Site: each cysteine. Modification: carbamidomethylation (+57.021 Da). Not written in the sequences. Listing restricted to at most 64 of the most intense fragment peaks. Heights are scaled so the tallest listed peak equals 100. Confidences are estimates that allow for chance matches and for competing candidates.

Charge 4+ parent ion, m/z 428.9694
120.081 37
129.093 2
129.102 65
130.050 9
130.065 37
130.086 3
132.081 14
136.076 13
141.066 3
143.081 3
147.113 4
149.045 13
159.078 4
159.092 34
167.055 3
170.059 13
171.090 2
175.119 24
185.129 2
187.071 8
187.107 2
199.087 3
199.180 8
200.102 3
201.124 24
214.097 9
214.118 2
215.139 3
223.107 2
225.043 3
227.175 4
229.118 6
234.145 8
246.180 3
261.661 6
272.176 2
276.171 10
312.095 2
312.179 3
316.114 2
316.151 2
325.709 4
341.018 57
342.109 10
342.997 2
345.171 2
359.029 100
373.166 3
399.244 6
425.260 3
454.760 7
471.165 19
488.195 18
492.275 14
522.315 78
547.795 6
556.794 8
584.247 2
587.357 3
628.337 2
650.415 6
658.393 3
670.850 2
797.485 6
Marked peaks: imm. F (120.08); imm. W (159.09); y1 (175.12); y4(2+) (261.66); y2 (312.18); int EGE (316.11); y5(2+) (325.71); a2 (345.17); b2 (373.17); y6(2+) (399.24); y3 (425.26); y7-18(2+) (454.76); b3 (488.20); y8(2+) (492.28); y4 (522.32); y9-18(2+) (547.80); y9(2+) (556.79); y5 (650.42); y11(2+) (670.85); y6 (797.49)
Possible identities:
- WWDLEGEFKPLHR [99%]
PTMs: none; Molecular formula: C82H113N21O20; Calculated monoisotopic mass: 1711.8471 Da; Share of listed intensity explained: 35%; Backbone bonds with an ion: 10 of 12; From protein: Ubiquinone biosynthesis O-methyltransferase (ubiG, Q8XE29); Residues: 27-39; Residues the ladder does not order: G6-E7

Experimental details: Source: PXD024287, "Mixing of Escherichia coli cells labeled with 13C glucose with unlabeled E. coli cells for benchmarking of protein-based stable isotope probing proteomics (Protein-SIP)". Sample: Escherichia coli. Benchmark for protein-based stable isotope probing (Protein-SIP) algorithms. Escherichia coli was grown to near-complete labeling on M9 glucose in which 1% or 10% of the glucose was single-carbon (13C2) or fully labeled (13C1-6) 13C glucose, in triplicate cultures. Labeled cells were then mixed with unlabeled cells at fixed ratios (50% to 99% unlabeled) to test quantification of partial labeling. Conditions of this sample: strain: K-12; material: cell pellet; medium: M9 minimal medium with glucose. Enzyme used for proteolysis: trypsin. Peptides were fragmented with HCD and the spectra were recorded on Q Exactive Plus.